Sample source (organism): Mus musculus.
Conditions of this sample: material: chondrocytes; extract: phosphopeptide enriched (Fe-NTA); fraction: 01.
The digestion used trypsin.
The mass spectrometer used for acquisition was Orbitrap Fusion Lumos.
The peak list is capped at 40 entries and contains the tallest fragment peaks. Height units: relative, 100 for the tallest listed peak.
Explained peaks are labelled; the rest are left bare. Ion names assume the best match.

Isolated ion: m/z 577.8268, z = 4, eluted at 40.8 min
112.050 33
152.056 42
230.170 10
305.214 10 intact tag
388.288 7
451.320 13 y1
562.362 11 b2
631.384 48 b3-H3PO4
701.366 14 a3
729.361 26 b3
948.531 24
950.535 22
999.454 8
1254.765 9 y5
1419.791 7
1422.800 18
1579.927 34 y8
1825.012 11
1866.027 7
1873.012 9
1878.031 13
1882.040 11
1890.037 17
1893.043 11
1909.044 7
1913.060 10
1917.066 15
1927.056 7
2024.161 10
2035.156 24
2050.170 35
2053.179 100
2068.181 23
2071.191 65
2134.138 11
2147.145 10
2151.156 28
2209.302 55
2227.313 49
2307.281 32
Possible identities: {"[TMTpro]-TRS[Phospho]PVEK[TMTpro]ENQK[TMTpro]": 0.90}
Modified residues: a TMTpro tag on the N-terminus, phosphorylation on S3, a TMTpro tag on K7 and a TMTpro tag on K11; Chemical formula: C78[13C]21H170N21[15N]6O32P; Precursor error: +0.5 ppm; Backbone bonds with an ion: 4 of 10; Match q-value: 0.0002; From protein: Peptidyl-prolyl cis-trans isomerase G (Ppig, A2AR02); Protein's organism: Mus musculus; Measured neutral mass: 2307.278 Da